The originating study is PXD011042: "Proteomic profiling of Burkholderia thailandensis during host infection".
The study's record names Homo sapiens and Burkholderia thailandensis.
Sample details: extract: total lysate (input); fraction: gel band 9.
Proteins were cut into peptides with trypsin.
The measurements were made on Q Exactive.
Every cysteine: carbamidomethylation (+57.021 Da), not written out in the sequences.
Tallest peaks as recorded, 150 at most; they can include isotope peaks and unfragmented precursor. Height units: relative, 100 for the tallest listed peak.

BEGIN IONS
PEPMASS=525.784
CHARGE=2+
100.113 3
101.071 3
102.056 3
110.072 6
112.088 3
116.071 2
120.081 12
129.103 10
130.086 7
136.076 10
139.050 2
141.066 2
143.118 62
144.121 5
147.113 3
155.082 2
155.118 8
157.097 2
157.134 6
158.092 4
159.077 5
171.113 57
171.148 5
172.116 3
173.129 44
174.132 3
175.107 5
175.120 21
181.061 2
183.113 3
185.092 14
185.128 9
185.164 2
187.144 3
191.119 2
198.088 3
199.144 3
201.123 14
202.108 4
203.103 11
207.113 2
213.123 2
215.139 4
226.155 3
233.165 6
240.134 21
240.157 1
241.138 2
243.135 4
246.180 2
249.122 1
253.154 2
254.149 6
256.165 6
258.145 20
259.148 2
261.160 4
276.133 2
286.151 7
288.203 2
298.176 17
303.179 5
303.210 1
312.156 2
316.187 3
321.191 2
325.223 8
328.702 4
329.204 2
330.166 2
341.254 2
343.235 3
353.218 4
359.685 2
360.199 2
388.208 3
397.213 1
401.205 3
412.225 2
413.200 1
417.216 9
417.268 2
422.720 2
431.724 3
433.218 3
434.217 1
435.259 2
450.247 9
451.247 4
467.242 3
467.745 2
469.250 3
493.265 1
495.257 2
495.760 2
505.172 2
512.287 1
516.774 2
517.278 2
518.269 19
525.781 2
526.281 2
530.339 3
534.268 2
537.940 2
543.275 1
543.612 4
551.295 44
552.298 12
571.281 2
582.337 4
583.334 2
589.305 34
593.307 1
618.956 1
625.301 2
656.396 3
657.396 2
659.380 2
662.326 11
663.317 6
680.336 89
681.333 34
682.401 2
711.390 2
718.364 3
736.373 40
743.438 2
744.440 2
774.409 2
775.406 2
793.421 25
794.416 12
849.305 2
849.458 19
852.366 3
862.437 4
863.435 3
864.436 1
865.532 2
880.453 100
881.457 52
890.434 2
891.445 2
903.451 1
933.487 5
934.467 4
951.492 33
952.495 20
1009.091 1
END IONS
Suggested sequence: VASIETFQR 0.99
Chemical formula: C46H75N13O15; Theoretical neutral mass: 1049.5506 Da; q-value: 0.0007; Protein match: Taurine catabolism dioxygenase TauD, TfdA family protein (C7S16_0588, A0AAW9D0C4); Position in protein: 66-74; Species: Burkholderia thailandensis; Residues the ladder does not order: none
Matched peaks: 175.12: y1 | 303.18: y2 | 450.25: y3 | 551.30: y4 | 680.34: y5 | 793.42: y6 | 397.21: y6²⁺ | 880.45: y7 | 951.49: y8 | 171.11: b2 | 258.15: b3 | 158.09: y1-NH3 | 286.15: y2-NH3 | 433.22: y3-NH3 | 534.27: y4-NH3 | 662.33: y5-H2O | 663.32: y5-NH3 | 388.21: y6-H2O²⁺ | 862.44: y7-H2O | 431.72: y7-H2O²⁺ | 933.49: y8-H2O | 934.47: y8-NH3 | 467.24: y8-H2O²⁺ | 240.13: b3-H2O | 353.22: b4-H2O | 143.12: a2 | 516.77: parent-H2O²⁺ | 525.78: parent²⁺ | 141.07: int. AS-H2O | 159.08: int. AS | 173.13: int. SI-CO | 183.11: int. SI-H2O | 201.12: int. SI | 215.14: int. IE-CO | 243.14: int. IE | 249.12: int. TF | 276.13: int. FQ | 312.16: int. SIE-H2O | 330.17: int. SIE | 401.21: int. ASIE | 101.07: imm Q | 102.06: imm E | 112.09: imm R-NH3 | 120.08: imm F | 144.12: a2 13C | 172.12: b2 13C | 174.13: int. SI-CO 13C | 241.14: b3-H2O 13C | 259.15: b3 13C | 434.22: y3-NH3 13C | 451.25: y3 13C | 467.75: y8-H2O²⁺ 13C | 517.28: parent-H2O²⁺ 13C | 526.28: parent²⁺ 13C | 552.30: y4 13C | 681.33: y5 13C | 863.44: y7-H2O 13C | 864.44: y7-H2O 13C2 | 881.46: y7 13C | 952.50: y8 13C